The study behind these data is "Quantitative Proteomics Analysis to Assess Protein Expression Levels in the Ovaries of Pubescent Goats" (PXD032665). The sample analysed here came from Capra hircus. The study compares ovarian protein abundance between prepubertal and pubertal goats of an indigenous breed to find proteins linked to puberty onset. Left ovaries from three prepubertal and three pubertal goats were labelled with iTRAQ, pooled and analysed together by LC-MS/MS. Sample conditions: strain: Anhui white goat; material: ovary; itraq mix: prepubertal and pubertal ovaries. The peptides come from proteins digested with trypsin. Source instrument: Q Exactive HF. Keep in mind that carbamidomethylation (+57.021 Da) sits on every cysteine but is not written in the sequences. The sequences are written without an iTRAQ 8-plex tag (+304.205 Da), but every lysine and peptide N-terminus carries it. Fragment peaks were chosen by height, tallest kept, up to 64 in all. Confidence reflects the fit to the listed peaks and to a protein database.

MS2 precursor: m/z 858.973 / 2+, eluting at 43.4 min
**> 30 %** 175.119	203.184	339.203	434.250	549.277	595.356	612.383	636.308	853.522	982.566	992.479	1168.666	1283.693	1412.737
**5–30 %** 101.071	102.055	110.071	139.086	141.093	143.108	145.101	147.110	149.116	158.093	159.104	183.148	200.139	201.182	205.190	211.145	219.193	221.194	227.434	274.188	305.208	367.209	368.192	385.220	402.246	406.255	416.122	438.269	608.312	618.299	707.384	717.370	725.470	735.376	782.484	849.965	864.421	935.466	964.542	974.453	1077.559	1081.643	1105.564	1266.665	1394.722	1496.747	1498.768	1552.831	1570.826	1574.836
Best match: EDSVEAGLPLQVR (very high)
Calculated mass: 1715.9361 Da | Matched intensity: 69% | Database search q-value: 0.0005 | Order taken from the database: P9-L10
Assignments: 101.071 immonium Q | 102.055 immonium E | 158.093 y1-NH3 | 175.119 y1 | 183.148 LP-CO internal | 211.145 LP internal | 274.188 y2 | 339.203 PLQ internal | 385.220 y3-NH3 | 402.246 y3 | 406.255 a1 | 434.250 b1 | 438.269 PLQV internal | 549.277 b2 | 595.356 y5-NH3 | 608.312 a3 | 612.383 y5 | 618.299 b3-H2O | 636.308 b3 | 707.384 a4 | 717.370 b4-H2O | 725.470 y6 | 735.376 b4 | 782.484 y7 | 849.965 precursor-H2O²⁺ | 853.522 y8 | 864.421 b5 | 935.466 b6 | 964.542 y9-H2O | 982.566 y9 | 992.479 b7 | 1081.643 y10 | 1105.564 b8 | 1168.666 y11 | 1266.665 y12-NH3 | 1283.693 y12